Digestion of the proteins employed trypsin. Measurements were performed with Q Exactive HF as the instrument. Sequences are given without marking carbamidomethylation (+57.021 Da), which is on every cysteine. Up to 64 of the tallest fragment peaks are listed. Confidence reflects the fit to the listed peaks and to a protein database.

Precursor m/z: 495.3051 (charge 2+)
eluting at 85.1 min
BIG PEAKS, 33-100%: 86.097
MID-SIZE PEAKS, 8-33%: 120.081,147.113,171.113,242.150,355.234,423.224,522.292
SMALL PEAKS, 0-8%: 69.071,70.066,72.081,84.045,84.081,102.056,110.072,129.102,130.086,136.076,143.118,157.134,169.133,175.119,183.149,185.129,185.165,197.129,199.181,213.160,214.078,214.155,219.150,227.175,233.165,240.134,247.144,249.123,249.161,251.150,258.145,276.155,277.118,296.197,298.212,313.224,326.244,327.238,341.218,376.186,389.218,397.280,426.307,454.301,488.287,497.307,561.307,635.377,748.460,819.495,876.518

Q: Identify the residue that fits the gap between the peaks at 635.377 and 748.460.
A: Difference 113.083, in line with leucine or isoleucine (L/I) (residue mass 113.084).

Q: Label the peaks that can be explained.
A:
147.113 → y1 +K
276.155 → y2 +E
423.224 → y3 +F
522.292 → y4 +V
635.377 → y5 +I
748.460 → y6 +L
819.495 → y7 +A
876.518 → y8 +G
171.113 → b2 +IG
242.150 → b3 +A
355.234 → b4 +L
129.102 → y1-H2O
130.086 → y1-NH3
258.145 → y2-H2O
143.118 → a2
214.155 → a3
327.238 → a4
157.134 → int. AL-CO
185.129 → int. AL
185.165 → int. IV-CO
199.181 → int. LI-CO
213.160 → int. IV
219.150 → int. VF-CO
227.175 → int. LI
247.144 → int. VF
249.123 → int. FE-CO
277.118 → int. FE
298.212 → int. ALI
326.244 → int. LIV
376.186 → int. VFE
397.280 → int. ALIV
72.081 → imm V
84.045 → imm E-H2O
84.081 → imm K-NH3
86.097 → imm L/I
102.056 → imm E
120.081 → imm F

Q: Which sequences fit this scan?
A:
1. IGALIVFEK (very strong)

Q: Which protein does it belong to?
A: Diadenylate cyclase (cdaA, A0A898CM21), residues 133 to 141; number of other genes with the same peptide: 4.

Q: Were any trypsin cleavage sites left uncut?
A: Zero.